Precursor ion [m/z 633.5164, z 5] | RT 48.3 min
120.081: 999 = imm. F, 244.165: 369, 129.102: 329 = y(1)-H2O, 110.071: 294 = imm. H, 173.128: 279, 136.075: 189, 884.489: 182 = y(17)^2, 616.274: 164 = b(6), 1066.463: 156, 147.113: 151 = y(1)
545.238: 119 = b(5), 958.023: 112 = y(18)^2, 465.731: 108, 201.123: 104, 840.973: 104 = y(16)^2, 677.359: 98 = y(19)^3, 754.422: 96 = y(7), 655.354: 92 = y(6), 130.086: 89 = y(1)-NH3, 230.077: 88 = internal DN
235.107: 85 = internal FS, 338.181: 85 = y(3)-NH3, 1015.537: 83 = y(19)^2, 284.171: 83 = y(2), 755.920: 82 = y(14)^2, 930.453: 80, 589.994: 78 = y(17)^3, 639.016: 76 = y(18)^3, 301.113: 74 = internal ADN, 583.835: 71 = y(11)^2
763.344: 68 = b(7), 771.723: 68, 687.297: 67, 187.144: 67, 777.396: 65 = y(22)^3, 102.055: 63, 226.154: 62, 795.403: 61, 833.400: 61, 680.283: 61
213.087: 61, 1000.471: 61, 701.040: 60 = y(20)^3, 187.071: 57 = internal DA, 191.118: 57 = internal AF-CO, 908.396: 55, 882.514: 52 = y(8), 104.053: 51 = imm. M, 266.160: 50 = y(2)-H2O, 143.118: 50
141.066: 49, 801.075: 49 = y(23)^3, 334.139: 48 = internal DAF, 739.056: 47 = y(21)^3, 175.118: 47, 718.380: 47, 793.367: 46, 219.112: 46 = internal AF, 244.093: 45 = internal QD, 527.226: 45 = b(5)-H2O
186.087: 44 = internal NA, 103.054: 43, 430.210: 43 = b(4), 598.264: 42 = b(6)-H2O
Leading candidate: MGIQDAFADNADFSGLTKDNGLKVSNVAHK, probability 0.99
Molecular formula: C136H215N39O46S
Precursor mass error: +1.6 ppm
Explained intensity: 67%
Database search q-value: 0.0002
Stretches of unproven order: M1-Q4, G15-L16, T17-D19, N20-L22, S25-A28

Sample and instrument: The digesting enzyme was trypsin. Acquisition was done on Q Exactive HF-X.